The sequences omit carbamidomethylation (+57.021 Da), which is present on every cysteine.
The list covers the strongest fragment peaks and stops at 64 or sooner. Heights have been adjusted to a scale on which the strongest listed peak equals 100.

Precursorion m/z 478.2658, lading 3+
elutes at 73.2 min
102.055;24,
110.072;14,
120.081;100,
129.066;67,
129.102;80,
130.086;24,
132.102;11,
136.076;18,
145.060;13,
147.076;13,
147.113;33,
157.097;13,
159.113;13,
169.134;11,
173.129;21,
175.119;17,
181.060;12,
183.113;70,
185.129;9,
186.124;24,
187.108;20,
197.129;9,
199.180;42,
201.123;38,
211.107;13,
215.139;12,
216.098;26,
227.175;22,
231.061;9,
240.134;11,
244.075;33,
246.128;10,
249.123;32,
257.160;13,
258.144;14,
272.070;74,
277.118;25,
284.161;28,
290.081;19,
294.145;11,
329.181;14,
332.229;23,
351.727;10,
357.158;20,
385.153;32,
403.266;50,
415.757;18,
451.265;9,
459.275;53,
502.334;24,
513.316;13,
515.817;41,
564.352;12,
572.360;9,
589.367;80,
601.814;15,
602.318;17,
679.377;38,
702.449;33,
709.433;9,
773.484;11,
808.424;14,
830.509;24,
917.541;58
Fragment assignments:
a1+ 102.055
y1-H2O+ 129.102
y1-NH3+ 130.086
y1+ 147.113
int(SGA) 216.098
int(LSG-H2O) 240.134
int(AGK) 257.160
int(LSG) 258.144
b2-H2O+ 272.070
b2+ 290.081
int(LSGA) 329.181
y3+ 332.229
y7++ 351.727
b3-H2O+ 385.153
y4+ 403.266
y9++ 415.757
y10++ 459.275
y5+ 502.334
y11++ 515.817
y12++ 572.360
y6+ 589.367
y7+ 702.449
y8+ 773.484
y9+ 830.509
y10+ 917.541
Hits:
1) ECILSGALSVAGKK (prob. 99%)
Matched intensity: 48%; Bonds covered: 11 of 13; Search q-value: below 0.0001; Protein's organism: Nematostella vectensis; Observed mass: 1431.776 Da; Residues the ladder does not order: E1-C2, G12-K13

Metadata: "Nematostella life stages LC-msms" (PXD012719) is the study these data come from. This sample is of Nematostella vectensis origin. Cleavage enzyme: trypsin. Fragmentation was carried out by HCD, with Q Exactive as the instrument.